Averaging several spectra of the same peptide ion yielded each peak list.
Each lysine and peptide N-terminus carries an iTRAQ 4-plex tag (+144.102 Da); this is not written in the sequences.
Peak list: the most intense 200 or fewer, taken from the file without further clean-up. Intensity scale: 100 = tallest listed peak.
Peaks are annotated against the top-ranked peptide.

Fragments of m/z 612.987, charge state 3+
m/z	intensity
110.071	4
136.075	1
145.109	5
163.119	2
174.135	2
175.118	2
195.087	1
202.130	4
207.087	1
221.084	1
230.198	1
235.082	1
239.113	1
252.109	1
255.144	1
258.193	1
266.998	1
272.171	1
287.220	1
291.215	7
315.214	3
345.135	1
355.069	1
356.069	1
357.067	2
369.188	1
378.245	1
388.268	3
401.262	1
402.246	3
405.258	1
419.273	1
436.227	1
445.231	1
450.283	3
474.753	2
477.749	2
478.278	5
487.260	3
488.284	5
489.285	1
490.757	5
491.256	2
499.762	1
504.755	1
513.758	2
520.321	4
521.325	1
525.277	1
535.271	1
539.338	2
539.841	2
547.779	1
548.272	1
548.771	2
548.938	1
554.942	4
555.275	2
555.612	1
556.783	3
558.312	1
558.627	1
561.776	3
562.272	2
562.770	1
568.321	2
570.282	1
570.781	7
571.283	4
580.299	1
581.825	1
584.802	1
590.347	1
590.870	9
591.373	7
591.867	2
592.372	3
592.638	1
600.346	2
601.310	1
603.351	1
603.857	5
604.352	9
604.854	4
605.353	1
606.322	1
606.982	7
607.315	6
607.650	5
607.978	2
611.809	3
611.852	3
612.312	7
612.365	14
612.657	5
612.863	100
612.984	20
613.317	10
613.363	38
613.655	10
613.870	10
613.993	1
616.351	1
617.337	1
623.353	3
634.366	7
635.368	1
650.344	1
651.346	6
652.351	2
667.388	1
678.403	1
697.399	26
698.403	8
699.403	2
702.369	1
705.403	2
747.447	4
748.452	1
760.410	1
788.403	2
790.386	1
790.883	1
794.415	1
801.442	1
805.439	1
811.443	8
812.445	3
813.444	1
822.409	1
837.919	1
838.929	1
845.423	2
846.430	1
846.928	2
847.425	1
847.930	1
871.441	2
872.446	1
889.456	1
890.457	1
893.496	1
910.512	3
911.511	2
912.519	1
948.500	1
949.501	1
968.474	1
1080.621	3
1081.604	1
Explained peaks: 110.071 [imm H] | 136.075 [imm Y] | 145.109 [whole tag] | 175.118 [y1] | 230.198 [a1] | 255.144 [y2-NH3] | 258.193 [b1] | 272.171 [y2] | 369.188 [y3-NH3] | 436.227 [b6-H2O^2] | 445.231 [b6^2] | 474.753 [y8^2] | 487.260 [y4] | 488.284 [b3] | 489.285 [b3 13C] | 504.755 [b7-H2O^2] | 513.758 [b7^2] | 525.277 [y9^2] | 561.776 [b8-H2O^2] | 562.272 [b8-H2O^2 13C] | 562.770 [b8-H2O^2 13C2] | 570.781 [b8^2] | 571.283 [b8^2 13C] | 584.802 [y10-H2O^2] | 600.346 [y5] | 606.982 [parent-H2O^3] | 607.315 [parent-H2O^3 13C] | 607.650 [parent-H2O^3 13C2] | 607.978 [parent-H2O^3 13C3] | 612.984 [parent^3] | 613.317 [parent^3 13C] | 613.655 [parent^3 13C2] | 613.993 [parent^3 13C3] | 623.353 [a4] | 651.346 [b4] | 652.351 [b4 13C] | 697.399 [y6] | 698.403 [y6 13C] | 699.403 [y6 13C2] | 760.410 [a5] | 788.403 [b5] | 790.386 [y13^2] | 790.883 [y13^2 13C] | 794.415 [y7-NH3] | 811.443 [y7] | 812.445 [y7 13C] | 813.444 [y7 13C2] | 871.441 [b6-H2O] | 872.446 [b6-H2O 13C] | 889.456 [b6] | 890.457 [b6 13C] | 948.500 [y8] | 949.501 [y8 13C]
What it could be:
1) LTEYHTHNPITNPR, 99%
Elemental formula: C78[13C]3H125N24[15N]O24
Monoisotopic mass: 1835.9400 Da
Explained intensity: 34%
Backbone bonds with an ion: 11 of 13
Protein's organism: Plasmodium falciparum
Residues whose order the peaks leave open: T2-E3, T11-N12

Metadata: Sample origin: Plasmodium falciparum. MS2 fragmentation method: HCD.